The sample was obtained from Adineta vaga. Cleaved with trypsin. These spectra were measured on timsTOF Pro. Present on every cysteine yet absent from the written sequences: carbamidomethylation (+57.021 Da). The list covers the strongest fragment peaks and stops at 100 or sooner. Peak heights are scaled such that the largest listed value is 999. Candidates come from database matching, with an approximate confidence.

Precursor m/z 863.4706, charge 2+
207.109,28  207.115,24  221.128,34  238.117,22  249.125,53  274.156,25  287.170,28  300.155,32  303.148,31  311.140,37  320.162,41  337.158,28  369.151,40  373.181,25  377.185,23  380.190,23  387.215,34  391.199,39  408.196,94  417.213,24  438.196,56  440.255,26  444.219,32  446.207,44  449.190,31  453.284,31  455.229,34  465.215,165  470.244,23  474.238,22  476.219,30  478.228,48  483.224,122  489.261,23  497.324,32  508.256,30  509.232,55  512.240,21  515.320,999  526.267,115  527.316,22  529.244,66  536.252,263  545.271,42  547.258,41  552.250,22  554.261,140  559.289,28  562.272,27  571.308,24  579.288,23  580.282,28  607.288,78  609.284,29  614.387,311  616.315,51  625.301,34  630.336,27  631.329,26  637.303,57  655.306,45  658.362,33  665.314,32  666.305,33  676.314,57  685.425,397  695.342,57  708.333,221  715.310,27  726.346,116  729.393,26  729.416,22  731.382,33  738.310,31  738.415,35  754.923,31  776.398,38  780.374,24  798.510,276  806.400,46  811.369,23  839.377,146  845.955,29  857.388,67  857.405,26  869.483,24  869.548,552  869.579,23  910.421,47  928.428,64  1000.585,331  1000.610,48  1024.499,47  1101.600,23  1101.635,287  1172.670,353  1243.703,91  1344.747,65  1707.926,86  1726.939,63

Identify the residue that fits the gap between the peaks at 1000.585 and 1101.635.
The step is 101.050; threonine (T) has residue mass 101.048 and matches it.

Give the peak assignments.
- 207.115: a2
- 221.128: internal-FT-CO
- 249.125: internal-FT
- 311.140: internal-YF
- 320.162: internal-FTA
- 391.199: internal-FTAA
- 455.229: a4
- 465.215: b4-H2O
- 483.224: b4
- 515.320: y5
- 526.267: a5
- 536.252: b5-H2O
- 554.261: b5
- 607.288: b6-H2O
- 614.387: y6
- 625.301: b6
- 685.425: y7
- 708.333: b7-H2O
- 726.346: b7
- 798.510: y8
- 839.377: b8-H2O
- 857.388: b8
- 869.548: y9
- 910.421: b9-H2O
- 928.428: b9
- 1000.585: y10
- 1101.635: y11
- 1172.670: y12
- 1243.703: y13
- 1344.747: y14

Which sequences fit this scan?
AYFTAATMAIAVPTGIK [almost certain, 99%]

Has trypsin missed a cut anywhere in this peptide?
No missed cleavages.